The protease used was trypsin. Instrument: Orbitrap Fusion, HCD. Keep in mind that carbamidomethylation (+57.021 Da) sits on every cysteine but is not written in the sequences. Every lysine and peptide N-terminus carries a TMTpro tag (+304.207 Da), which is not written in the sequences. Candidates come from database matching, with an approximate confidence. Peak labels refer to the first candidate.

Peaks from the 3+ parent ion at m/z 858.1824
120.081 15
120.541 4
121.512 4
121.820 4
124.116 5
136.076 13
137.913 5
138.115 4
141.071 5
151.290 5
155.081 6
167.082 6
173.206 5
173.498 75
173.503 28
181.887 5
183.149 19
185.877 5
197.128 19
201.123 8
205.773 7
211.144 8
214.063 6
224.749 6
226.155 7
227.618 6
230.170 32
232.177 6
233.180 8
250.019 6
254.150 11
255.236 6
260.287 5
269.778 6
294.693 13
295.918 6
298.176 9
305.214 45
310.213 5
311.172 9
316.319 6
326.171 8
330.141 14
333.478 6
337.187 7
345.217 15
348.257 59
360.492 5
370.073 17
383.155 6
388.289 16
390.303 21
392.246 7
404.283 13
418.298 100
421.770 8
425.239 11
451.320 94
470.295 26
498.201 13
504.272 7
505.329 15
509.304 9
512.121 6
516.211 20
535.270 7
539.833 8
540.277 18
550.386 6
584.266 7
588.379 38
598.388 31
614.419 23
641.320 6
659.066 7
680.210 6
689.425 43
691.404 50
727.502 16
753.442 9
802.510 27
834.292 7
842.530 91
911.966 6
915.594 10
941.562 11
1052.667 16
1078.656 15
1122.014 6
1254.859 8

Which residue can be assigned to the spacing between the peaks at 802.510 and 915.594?
Here the gap is 113.084, a match for leucine or isoleucine (L/I) with its residue mass of 113.084.

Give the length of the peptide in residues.
The peptide has 18 residues.

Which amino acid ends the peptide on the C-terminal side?
It is lysine (K).

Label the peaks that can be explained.
418.298,b1
451.320,y1
842.530,b5
305.214,cleaved tag
689.425,y3
588.379,y2
802.510,y4
614.419,b3
390.303,a1
540.277,int PISGNA
727.502,b4
1052.667,b7
345.217,y3++
1078.656,y6
330.141,int SGNA
136.076,imm. Y
294.693,y2++
425.239,int PVID
915.594,y5
298.176,int PIS
539.833,y6++
326.171,int IDP
310.213,int PVI

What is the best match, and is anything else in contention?
LPVIDPISGNALYILTHK (0.99)

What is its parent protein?
Protein kinase AMP-activated non-catalytic subunit gamma 2 (Prkag2, A0A140UHX4), residues 383 to 400.

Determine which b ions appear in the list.
b1, b3, b4, b5 and b7.

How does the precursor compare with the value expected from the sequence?
Calculated m/z 858.1835 implies an error of -1.2 ppm.